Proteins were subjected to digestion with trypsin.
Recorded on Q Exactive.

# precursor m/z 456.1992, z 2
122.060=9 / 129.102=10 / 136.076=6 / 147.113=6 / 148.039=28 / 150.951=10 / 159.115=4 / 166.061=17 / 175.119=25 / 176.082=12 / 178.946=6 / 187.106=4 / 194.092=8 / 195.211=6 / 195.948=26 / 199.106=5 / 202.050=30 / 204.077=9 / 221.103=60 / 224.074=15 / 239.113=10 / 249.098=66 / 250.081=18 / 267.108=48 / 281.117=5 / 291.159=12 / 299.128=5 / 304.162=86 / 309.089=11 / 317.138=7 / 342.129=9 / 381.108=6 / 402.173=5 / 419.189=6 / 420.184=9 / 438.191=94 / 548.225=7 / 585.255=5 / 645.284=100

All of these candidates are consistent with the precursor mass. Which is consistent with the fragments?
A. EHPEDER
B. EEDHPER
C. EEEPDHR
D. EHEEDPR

The peptide is EHPEDER (A).

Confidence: 0.90
Peak identities: 645.28: y(5), 304.16: y(2), 249.10: b(2)-H2O, 267.11: b(2), 175.12: y(1), 239.11: a(2), 342.13: int(PED), 419.19: y(3)